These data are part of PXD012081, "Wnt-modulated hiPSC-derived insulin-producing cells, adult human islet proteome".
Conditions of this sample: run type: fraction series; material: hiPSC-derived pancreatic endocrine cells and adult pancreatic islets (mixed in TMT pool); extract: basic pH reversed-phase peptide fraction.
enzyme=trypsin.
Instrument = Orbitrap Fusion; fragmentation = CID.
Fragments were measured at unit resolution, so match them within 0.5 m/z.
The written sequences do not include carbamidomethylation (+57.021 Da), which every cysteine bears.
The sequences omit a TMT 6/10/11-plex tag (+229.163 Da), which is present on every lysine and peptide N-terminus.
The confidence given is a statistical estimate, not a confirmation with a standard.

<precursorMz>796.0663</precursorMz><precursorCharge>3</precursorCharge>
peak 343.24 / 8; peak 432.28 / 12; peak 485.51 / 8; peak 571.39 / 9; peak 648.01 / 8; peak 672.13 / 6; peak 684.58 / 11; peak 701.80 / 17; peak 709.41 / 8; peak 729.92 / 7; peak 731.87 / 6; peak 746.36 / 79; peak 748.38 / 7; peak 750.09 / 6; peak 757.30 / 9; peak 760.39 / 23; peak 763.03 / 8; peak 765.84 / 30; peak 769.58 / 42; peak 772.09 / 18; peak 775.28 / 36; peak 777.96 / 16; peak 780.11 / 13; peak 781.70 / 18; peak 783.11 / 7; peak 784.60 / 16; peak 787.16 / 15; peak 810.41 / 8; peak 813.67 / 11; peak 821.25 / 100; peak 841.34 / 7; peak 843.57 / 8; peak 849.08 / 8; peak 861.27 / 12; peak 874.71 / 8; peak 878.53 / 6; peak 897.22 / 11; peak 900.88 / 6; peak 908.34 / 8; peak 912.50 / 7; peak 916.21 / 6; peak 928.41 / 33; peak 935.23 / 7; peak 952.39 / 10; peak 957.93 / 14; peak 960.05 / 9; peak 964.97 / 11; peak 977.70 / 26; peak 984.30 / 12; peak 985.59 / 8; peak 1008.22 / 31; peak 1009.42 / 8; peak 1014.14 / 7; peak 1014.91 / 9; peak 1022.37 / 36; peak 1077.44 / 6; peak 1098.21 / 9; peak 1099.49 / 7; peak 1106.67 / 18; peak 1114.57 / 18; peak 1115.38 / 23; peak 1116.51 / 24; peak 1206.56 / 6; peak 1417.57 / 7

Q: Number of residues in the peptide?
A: Number of residues: 18.

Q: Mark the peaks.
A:
m/z 343.24: y3 +PAR
m/z 746.36: y7
m/z 861.27: y8 +D
m/z 1417.57: y12
m/z 709.41: y12++
m/z 787.16: y13++ +R
m/z 908.34: y15++ +LE
m/z 964.97: y16++ +L
m/z 1014.91: y17++ +V
m/z 571.39: b3 +EVL
m/z 684.58: b4 +L
m/z 813.67: b5 +E
m/z 485.51: b6++ +R
m/z 821.25: b11++
m/z 957.93: b14++ +GGC
m/z 1022.37: b15++ +E
m/z 1106.67: b17++ +PA

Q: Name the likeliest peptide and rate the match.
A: EVLLERPCWLDGGCEPAR (confidence 99%)

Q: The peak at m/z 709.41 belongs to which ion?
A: The peak at m/z 709.41 belongs to y12++, i.e. the last 12 residues (PCWLDGGCEPAR), charge 2+.

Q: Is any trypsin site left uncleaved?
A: No missed cleavages.

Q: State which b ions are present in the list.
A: b3, b4, b5, b6, b11, b14, b15 and b17.